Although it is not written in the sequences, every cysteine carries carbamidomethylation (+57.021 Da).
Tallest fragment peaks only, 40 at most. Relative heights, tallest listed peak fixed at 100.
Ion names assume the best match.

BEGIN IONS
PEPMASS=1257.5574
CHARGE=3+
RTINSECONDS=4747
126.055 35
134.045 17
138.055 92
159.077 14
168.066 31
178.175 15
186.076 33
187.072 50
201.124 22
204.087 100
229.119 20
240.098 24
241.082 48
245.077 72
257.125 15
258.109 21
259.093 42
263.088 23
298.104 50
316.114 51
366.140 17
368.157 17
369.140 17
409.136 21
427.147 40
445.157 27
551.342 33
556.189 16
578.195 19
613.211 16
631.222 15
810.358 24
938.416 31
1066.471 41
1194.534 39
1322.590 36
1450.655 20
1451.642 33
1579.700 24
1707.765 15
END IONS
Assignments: y1+ +D 134.045, y2+ +E 263.088, y5+ +EGE 578.195, b7+ 810.358, b8+ +Q 938.416, b9+ +Q 1066.471, b10+ +Q 1194.534, b11+ +Q 1322.590, b12+ +Q 1450.655, b13+ +Q[Deamidated] 1579.700, b14+ +Q 1707.765, y2-H2O+ 245.077, internal GEE-H2O 298.104, internal GEE 316.114, internal GEEE 445.157
Plausible peptides:
1. AACEQLHQQQQQQ[Deamidated]QEETTAATLLLQGEEEGEED (prob. 0.40)
2. AACEQLHQQQQQ[Deamidated]QQEETTAATLLLQGEEEGEED (prob. 0.35)
3. AACEQLHQQQQQQQ[Deamidated]EETTAATLLLQGEEEGEED (prob. 0.05)
Taxon: Mus musculus | Neutral mass: 3769.650 Da

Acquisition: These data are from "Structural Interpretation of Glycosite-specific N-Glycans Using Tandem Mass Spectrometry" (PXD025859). Sample conditions: organism: Mus musculus; material: brain; treatment: untreated; extract: MAX glycopeptide enrichment. Digestion of the proteins employed trypsin. Instrument: Orbitrap Fusion Lumos; fragmentation: HCD.